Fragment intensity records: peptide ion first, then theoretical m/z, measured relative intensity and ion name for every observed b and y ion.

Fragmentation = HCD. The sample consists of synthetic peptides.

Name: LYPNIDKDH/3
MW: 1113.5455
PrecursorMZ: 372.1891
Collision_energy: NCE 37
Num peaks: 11
156.077 100 y1
271.104 46 y2
277.155 2 b2
314.158 2 y5++
371.180 2 y6++
399.199 22 y3
419.706 7 y7++
514.226 32 y4
627.310 18 y5
741.353 21 y6
838.405 1 y7

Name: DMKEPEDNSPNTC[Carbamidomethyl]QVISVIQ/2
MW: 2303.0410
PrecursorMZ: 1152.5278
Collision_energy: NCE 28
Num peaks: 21
147.076 58 y1
260.160 100 y2
359.229 13 y3
375.170 10 b3
446.261 24 y4
504.212 43 b4
559.345 17 y5
679.780 7 b12++
730.308 10 b6
823.825 22 b14++
845.335 7 b7
873.359 66 b15++
929.901 26 b16++
959.378 13 b8
973.417 25 b17++
1022.951 14 b18++
1046.410 20 b9
1079.493 14 b19++
1257.505 6 b11
1258.646 5 y11
1358.553 5 b12

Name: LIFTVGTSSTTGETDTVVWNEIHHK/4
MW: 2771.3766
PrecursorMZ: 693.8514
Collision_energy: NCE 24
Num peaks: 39
147.113 2 y1
227.175 63 b2
284.172 4 y2
374.244 7 b3
421.231 3 y3
475.292 8 b4
482.243 4 y7++
531.778 3 y8++
534.315 2 y4
574.360 6 b5
581.312 2 y9++
589.288 13 y15+++
622.971 7 y16+++
631.381 3 b6
631.836 3 y10++
651.982 2 y17+++
663.357 2 y5
689.349 11 y11++
732.429 3 b7
733.682 1 y20+++
739.873 20 y12++
766.705 5 y21+++
777.400 5 y6
800.387 1 y22+++
804.394 18 y13++
819.461 2 b8
832.905 100 y14++
849.410 8 y23+++
883.429 78 y15++
933.953 31 y16++
963.480 9 y7
977.469 16 y17++
1020.985 12 y18++
1062.548 8 y8
1071.509 4 y19++
1100.019 15 y20++
1149.553 4 y21++
1161.616 2 y9
1200.077 1 y22++

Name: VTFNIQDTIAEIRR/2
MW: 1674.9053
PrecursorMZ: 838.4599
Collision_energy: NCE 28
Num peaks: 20
175.119 51 y1
201.123 10 b2
331.220 3 y2
429.761 33 y7++
444.304 27 y3
462.235 22 b4
551.304 6 y9++
575.319 19 b5
607.846 11 y10++
644.384 4 y5
664.868 5 y11++
703.377 13 b6
738.402 20 y12++
788.926 12 y13++
818.404 43 b7
858.516 100 y7
973.543 5 y8
1101.601 14 y9
1232.616 5 b11
1501.801 18 b13

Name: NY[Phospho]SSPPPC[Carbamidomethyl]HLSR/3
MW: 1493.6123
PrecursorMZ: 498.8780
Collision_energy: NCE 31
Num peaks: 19
175.119 9 y1
256.651 2 y4++
262.151 6 y2
336.666 2 y5++
358.080 17 b2
375.235 5 y3
385.192 14 y6++
433.719 67 y7++
445.112 2 b3
482.245 100 y8++
512.294 10 y4
525.761 7 y9++
532.144 6 b4
629.197 2 b5
672.325 9 y5
690.792 2 y11++
769.377 41 y6
866.430 35 y7
963.483 8 y8